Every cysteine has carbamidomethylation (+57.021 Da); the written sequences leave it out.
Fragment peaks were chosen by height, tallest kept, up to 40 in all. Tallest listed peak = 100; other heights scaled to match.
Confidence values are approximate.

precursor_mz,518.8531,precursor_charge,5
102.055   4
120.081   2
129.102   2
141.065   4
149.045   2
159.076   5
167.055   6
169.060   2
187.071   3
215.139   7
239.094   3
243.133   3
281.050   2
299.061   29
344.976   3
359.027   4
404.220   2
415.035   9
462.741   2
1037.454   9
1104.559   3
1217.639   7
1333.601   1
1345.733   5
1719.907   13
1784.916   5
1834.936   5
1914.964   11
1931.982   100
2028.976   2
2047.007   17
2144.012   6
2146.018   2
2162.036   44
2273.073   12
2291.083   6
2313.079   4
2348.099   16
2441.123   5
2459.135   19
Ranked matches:
#1 LEGEDDPDRSMKLSFRTRAYGF [highly likely, 90%]
Mods: none; Elemental formula: C112H172N32O37S; Calculated mass: 2589.2282 Da; Bonds covered: 10 of 21; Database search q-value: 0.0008; Protein match: Chromogranin-A (Chga, P26339); Organism: Mus musculus; Observed mass: 2589.229 Da; Order not shown by the fragments: L1-E2, R9-M11, S14-F22
Labelled peaks: 102.055 = imm E | 120.081 = imm F | 159.076 = internal EG-CO | 169.060 = internal EG-H2O | 187.071 = internal EG | 215.139 = a2 | 243.133 = b2 | 1104.559 = y9 | 1217.639 = y10 | 1345.733 = y11 | 1719.907 = y14 | 1834.936 = y15 | 1914.964 = y16-NH3 | 1931.982 = y16 | 2047.007 = y17 | 2144.012 = y18-H2O | 2162.036 = y18 | 2273.073 = y19-H2O | 2291.083 = y19 | 2348.099 = y20 | 2459.135 = y21-H2O

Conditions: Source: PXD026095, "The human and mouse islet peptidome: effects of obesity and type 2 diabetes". The study covers Homo sapiens and Mus musculus. Enzyme field: none; sample not digested. Data acquired on Q Exactive.